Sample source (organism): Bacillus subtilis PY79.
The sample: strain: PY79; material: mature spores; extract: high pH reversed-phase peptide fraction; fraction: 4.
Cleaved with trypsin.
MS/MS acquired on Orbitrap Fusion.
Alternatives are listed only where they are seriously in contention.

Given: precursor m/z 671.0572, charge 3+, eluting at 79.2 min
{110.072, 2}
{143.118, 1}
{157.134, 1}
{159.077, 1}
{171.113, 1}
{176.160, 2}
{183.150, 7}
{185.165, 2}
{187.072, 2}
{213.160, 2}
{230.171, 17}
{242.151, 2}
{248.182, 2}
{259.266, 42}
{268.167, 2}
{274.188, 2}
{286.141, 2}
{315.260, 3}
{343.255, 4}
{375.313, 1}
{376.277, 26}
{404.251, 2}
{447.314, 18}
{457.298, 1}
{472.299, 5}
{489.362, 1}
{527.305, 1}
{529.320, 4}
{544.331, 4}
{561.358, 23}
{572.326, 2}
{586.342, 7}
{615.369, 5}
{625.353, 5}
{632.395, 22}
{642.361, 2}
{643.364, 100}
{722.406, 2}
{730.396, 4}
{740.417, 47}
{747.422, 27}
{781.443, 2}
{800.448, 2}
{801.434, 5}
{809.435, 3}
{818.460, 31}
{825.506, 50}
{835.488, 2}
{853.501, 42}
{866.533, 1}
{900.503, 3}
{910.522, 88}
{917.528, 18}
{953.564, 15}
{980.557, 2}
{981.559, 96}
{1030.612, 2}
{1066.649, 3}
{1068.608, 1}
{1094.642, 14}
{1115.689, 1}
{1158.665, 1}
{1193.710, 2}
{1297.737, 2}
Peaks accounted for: 376.277: y1, 447.314: y2, 561.358: y3, 632.395: y4, 747.422: y5, 818.460: y6, 917.528: y7, 1030.612: y8, 1158.665: y10, 343.255: b1, 472.299: b2, 529.320: b3, 586.342: b4, 643.364: b5, 740.417: b6, 853.501: b7, 910.522: b8, 981.559: b9, 1094.642: b10, 1193.710: b11, 544.331: y3-NH3, 615.369: y4-NH3, 730.396: y5-NH3, 800.448: y6-H2O, 801.434: y6-NH3, 900.503: y7-NH3, 625.353: b5-H2O, 722.406: b6-H2O, 835.488: b7-H2O, 315.260: a1, 825.506: a7, 953.564: a9, 1066.649: a10, 143.118: IG-CO internal, 159.077: EG-CO internal, 171.113: IG internal, 185.165: IV-CO internal, 187.072: EG internal, 213.160: IV internal, 242.151: IGA internal, 268.167: GPI internal, 286.141: VAD internal, 230.171: intact tag
ID: [+229.1629]-IEGGGPIGAIVADANAK[+229.1629], 99%
Modifications: a TMT 6/10/11-plex tag on the N-terminus and a TMT 6/10/11-plex tag on K17 | Chemical formula: C83[13C]8H153N21[15N]2O27 | Calculated monoisotopic mass: 2010.1515 Da | Precursor error: -0.9 ppm | Explained intensity: 90% | Bonds covered: 16 of 16 | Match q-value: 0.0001 | Source protein: 33 kDa chaperonin (hslO, P37565) | Taxon: Bacillus subtilis | Neutral mass: 2010.150 Da | Order not fixed by the main ion series: none